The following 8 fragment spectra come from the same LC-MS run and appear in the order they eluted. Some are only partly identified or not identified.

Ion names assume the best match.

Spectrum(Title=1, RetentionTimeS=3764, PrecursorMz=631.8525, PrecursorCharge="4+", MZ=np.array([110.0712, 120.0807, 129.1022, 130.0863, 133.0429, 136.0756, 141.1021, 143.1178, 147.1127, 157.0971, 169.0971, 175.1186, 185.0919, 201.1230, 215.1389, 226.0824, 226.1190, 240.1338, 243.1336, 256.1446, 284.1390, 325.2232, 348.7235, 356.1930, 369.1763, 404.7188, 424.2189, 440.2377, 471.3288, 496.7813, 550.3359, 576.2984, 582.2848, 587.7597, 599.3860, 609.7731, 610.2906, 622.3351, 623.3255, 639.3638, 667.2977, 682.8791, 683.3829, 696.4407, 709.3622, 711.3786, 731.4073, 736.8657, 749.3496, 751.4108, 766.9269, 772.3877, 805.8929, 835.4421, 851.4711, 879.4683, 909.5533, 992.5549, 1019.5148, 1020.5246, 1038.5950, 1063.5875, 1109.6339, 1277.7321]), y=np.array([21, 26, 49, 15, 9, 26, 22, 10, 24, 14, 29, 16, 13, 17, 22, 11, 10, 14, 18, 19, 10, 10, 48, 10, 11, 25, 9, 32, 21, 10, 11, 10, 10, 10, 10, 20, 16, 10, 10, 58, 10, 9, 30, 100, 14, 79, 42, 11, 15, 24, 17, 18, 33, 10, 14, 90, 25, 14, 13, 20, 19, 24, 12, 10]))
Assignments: y1 147.1127; y4 471.3288; y6 599.3860; y7 696.4407; y7²⁺ 348.7235; y10 909.5533; y11 1038.5950; y12 1109.6339; y14 1277.7321; y14²⁺ 639.3638; y15²⁺ 682.8791; y16²⁺ 731.4073; y17²⁺ 766.9269; b7 711.3786; b7²⁺ 356.1930; b8²⁺ 404.7188; b9 879.4683; b9²⁺ 440.2377; b10 992.5549; b10²⁺ 496.7813; b11 1063.5875; y1-H2O 129.1022; y1-NH3 130.0863; b6-H2O 622.3351; a7 683.3829; a9 851.4711; AP-CO internal 141.1021; GV internal 157.0971; AP internal 169.0971; PS internal 185.0919; PGA internal 226.1190; APA internal 240.1338; PVK internal 325.2232; PAAE internal 369.1763; PSPAA internal 424.2189; PGAPVK internal 550.3359
Sequence: TPRPTSAPAIAPSPAAEGGVPGAPVKK
Certainty: 99%

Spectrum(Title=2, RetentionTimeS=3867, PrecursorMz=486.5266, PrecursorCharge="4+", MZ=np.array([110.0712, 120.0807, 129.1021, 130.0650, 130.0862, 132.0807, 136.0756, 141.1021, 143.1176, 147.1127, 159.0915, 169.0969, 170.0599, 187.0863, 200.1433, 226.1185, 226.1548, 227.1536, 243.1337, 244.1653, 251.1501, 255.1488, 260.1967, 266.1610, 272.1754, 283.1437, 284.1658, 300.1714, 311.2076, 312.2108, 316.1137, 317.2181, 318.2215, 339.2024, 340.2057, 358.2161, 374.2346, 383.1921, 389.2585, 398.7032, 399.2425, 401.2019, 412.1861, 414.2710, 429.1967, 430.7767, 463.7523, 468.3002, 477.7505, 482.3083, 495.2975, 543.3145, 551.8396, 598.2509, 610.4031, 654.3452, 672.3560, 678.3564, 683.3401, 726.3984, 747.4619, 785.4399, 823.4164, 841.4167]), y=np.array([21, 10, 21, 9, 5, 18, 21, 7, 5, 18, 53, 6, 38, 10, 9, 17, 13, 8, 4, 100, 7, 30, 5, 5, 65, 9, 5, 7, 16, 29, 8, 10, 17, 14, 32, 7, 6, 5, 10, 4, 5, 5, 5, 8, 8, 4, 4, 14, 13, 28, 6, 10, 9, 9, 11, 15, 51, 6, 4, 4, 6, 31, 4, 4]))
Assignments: y4 482.3083; y5 610.4031; y6 747.4619; y6²⁺ 374.2346; y7²⁺ 430.7767; y8²⁺ 495.2975; y9²⁺ 551.8396; b6 678.3564; b7 841.4167; b8²⁺ 477.7505; b7-H2O 823.4164; immonium H 110.0712; immonium Y 136.0756
Sequence: ILHGEQYLELHKPIPR
Certainty: 99%

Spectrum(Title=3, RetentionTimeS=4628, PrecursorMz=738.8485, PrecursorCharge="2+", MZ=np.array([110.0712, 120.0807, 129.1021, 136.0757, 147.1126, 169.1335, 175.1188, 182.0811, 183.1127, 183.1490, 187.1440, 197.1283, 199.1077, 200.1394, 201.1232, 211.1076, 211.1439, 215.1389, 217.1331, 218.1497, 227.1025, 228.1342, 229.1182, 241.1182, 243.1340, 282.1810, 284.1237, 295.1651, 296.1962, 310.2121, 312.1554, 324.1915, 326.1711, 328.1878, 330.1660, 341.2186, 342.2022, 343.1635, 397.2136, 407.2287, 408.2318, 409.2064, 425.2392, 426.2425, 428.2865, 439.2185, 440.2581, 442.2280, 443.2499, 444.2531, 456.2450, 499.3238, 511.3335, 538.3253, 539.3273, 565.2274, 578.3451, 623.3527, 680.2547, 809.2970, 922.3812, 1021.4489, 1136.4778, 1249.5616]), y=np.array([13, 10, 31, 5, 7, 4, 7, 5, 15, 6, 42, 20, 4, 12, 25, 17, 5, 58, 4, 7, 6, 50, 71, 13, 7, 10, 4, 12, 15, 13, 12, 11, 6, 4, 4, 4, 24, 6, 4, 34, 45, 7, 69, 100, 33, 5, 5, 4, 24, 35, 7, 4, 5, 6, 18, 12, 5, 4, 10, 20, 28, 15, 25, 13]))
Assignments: y1 147.1126; y4 565.2274; y5 680.2547; y6 809.2970; y7 922.3812; y8 1021.4489; y9 1136.4778; y10 1249.5616; b2 228.1342; b3 341.2186; b4 456.2450; y1-H2O 129.1021; b2-NH3 211.1076; b3-NH3 324.1915; b4-NH3 439.2185; a2 200.1394; IDV internal 328.1878; VIE internal 342.2022; NID internal 343.1635; NIDV internal 442.2280
Sequence: LNIDVIEDC(cam)EEK
Certainty: 99%

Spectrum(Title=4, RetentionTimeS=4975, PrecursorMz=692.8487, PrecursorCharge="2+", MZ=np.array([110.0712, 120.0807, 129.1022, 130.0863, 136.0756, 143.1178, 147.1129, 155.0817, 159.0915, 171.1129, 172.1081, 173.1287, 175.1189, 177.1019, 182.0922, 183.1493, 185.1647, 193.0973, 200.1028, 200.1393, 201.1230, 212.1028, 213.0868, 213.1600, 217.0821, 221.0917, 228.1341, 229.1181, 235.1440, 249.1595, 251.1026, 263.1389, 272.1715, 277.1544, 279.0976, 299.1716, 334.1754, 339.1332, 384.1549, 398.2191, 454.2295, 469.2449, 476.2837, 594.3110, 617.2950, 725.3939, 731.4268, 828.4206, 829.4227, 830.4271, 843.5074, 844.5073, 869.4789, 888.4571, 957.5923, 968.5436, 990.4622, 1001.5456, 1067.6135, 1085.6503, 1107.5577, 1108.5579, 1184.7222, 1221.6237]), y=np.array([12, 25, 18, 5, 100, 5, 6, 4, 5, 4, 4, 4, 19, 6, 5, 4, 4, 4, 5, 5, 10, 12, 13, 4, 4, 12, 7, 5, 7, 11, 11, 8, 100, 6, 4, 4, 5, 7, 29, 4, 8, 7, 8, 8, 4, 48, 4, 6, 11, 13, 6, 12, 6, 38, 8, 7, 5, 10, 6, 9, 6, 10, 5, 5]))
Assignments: y1 175.1189; y2 272.1715; y6 725.3939; y7 888.4571; y8 1001.5456; y10 1221.6237; b2 221.0917; b3 384.1549; a2 193.0973; DP internal 213.0868; YI-CO internal 249.1595; YI internal 277.1544; GYI internal 334.1754; PLQD internal 454.2295; immonium Y 136.0756
Sequence: YGYIYPLQDPR
Certainty: 99%

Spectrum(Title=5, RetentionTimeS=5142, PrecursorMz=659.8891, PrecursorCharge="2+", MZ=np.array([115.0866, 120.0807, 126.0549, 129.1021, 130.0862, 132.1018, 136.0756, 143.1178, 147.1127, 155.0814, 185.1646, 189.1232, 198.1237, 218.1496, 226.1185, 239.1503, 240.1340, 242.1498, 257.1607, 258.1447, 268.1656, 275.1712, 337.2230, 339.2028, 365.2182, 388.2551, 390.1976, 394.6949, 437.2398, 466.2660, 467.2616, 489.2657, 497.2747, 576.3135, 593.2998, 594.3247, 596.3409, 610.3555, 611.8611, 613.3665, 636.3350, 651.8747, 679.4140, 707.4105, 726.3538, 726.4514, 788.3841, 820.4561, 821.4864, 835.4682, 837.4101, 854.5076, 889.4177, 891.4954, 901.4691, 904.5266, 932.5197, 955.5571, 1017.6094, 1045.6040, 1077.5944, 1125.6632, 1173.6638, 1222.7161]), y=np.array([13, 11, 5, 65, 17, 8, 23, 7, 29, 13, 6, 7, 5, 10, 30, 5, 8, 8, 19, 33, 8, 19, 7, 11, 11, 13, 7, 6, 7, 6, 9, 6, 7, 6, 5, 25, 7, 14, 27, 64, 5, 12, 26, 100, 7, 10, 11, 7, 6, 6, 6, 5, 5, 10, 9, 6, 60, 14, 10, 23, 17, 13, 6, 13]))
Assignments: y1 147.1127; y2 218.1496; y4 390.1976; y5 489.2657; y6 636.3350; y8 820.4561; y9 891.4954; y11 1077.5944; y1-H2O 129.1021; y1-NH3 130.0862; immonium F 120.0807
Sequence: KLSVAIAFVGDAK
Certainty: 70%
Close rivals: KLSVAIAFVDGAK, 20%
The peaks leave doubt about the order of one residue pair.

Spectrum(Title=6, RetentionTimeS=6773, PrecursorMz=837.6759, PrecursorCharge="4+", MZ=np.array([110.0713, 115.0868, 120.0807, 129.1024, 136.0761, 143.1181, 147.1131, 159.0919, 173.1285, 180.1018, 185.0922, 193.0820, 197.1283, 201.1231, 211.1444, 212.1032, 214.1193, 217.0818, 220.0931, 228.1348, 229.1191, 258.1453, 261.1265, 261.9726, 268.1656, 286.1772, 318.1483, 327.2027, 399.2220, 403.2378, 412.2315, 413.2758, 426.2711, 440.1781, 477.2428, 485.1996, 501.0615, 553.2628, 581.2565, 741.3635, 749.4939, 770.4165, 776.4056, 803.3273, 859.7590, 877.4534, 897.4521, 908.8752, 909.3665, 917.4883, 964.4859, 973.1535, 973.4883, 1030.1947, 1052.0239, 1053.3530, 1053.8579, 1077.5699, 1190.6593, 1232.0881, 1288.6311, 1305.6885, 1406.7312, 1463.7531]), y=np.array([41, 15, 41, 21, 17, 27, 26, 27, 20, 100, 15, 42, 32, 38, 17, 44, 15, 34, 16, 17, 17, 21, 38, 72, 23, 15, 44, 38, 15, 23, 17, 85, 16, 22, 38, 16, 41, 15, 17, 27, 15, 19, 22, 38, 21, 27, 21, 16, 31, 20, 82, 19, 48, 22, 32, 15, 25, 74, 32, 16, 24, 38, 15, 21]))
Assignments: y1 147.1131; y3 412.2315; y7 770.4165; y8 917.4883; y13²⁺ 741.3635; y21²⁺ 1232.0881; y22²⁺ 1288.6311; y25³⁺ 973.1535; b2 261.1265; b3 318.1483; y1-H2O 129.1024; y2-NH3 258.1453; b2-CH4SO 197.1283; GILD internal 399.2220; immonium H 110.0713; immonium F 120.0807; y25³⁺ iso1 973.4883
Sequence: LM(ox)GILDILDEENRLPQPSDQHFTSAVHQK
Certainty: 90%

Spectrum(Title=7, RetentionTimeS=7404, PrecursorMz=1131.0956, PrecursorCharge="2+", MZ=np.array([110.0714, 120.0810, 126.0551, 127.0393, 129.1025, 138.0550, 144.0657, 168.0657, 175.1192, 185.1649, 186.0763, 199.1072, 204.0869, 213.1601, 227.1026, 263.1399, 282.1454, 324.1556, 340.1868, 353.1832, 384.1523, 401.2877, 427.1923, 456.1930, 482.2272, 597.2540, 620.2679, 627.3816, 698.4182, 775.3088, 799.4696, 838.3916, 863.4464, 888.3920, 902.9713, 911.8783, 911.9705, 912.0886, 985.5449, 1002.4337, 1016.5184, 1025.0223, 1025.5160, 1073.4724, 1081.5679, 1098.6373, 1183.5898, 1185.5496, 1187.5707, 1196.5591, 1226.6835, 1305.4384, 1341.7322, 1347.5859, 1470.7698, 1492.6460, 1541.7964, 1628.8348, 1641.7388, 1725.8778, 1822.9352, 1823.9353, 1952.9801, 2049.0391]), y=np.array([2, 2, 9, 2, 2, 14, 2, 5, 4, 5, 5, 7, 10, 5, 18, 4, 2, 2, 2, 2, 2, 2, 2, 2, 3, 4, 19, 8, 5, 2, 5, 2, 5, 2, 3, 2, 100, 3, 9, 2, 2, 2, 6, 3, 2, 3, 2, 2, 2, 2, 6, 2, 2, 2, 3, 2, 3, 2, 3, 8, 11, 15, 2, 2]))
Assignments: y1 175.1192; y3 401.2877; y5 627.3816; y6 698.4182; y7 799.4696; y8 985.5449; y9 1098.6373; y10 1226.6835; y11 1341.7322; y12 1470.7698; y13 1541.7964; y14 1628.8348; y15 1725.8778; y15²⁺ 863.4464; y16 1822.9352; y16²⁺ 911.9705; y18 2049.0391; y18²⁺ 1025.0223; y19²⁺ 1081.5679; b2 213.1601; y16-H2O²⁺ 902.9713; y18-NH3²⁺ 1016.5184; a2 185.1649; PE-CO internal 199.1072; PE internal 227.1026; PPS internal 282.1454; PEP internal 324.1556; LPE internal 340.1868; PPSA internal 353.1832; PPSAE internal 482.2272; PPSAED internal 597.2540; y16 iso1 1823.9353
Sequence: VLPEPPSAEDQLWTAPELLR
Certainty: 99%

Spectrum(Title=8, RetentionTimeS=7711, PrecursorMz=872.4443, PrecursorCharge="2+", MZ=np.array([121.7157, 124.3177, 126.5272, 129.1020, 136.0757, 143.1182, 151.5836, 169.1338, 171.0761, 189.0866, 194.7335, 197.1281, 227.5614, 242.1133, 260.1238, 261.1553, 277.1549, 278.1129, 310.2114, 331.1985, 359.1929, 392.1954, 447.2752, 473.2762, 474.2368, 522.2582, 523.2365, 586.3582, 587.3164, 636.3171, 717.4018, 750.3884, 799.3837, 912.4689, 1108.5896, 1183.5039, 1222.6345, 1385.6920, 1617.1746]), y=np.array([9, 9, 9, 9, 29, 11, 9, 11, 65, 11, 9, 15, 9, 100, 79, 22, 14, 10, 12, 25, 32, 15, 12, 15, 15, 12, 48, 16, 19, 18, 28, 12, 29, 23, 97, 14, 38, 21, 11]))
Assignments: y2 261.1553; y3 392.1954; y4 523.2365; y5 636.3171; y6 799.3837; y7 912.4689; y9 1108.5896; y10 1222.6345; y11 1385.6920; b2 189.0866; b3 260.1238; b4 359.1929; b5 522.2582; y1-H2O 129.1020; b2-H2O 171.0761; b3-H2O 242.1133; a4 331.1985; PV-CO internal 169.1338; PV internal 197.1281; IY internal 277.1549; YN internal 278.1129; PVI internal 310.2114; PVIY internal 473.2762; VYNP internal 474.2368; PVIYI internal 586.3582; PVIYIM internal 717.4018; immonium Y 136.0757
Sequence: TSAVYNPVIYIMMNK
Certainty: 99%

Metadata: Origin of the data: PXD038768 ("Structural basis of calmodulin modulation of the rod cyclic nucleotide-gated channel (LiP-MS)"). Taxon: Bos taurus. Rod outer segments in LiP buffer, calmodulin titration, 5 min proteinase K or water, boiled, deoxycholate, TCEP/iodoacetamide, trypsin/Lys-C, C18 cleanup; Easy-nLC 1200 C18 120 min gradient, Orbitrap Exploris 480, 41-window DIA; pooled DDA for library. Recorded for this sample: material: rod outer segment membranes. Digestion protease: trypsin. Spectra were acquired by HCD fragmentation; the instrument was Orbitrap Exploris 480.